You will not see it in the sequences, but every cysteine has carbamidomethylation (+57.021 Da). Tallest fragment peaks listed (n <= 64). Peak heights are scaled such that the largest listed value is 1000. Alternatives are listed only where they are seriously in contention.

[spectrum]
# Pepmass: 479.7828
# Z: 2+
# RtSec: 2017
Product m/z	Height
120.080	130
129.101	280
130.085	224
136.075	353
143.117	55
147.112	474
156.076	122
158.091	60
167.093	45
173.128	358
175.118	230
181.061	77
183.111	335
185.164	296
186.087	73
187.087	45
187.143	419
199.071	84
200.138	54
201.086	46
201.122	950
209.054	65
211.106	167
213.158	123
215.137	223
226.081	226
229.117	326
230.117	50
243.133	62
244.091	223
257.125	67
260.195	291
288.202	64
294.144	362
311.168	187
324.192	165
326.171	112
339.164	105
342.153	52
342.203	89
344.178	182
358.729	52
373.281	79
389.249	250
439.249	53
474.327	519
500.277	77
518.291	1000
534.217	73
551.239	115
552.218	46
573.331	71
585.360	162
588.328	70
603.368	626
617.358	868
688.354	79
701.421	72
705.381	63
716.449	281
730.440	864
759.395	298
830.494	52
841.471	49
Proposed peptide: EVLVETLR, probability 99%
PTMs: none; Molecular formula: C42H75N11O14; Monoisotopic mass: 957.5495 Da; Mass error: +1.6 ppm; Intensity explained: 40%; Precursor neutral mass: 957.551 Da; Order taken from the database: E1-V2
Interpreted peaks: y1 +R (175.12); y2 +L (288.20); y3 +T (389.25); y4 +E (518.29); y5 +V (617.36); y6 +L (730.44); b2 +EV (229.12); b3 +L (342.20); y1-NH3 (158.09); y4-H2O (500.28); b2-H2O (211.11); b3-H2O (324.19); a2 (201.12); internal ETL-H2O (326.17); internal ETL (344.18)

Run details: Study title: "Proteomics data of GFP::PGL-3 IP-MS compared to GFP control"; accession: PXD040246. The sample was sourced from Caenorhabditis elegans. Sample conditions: material: embryos; treatment: heat stress (26 °C); extract: GFP-Trap immunoprecipitation. Proteins were proteolysed with trypsin. The fragmentation method was HCD, and the measurements were made on Orbitrap Exploris 480.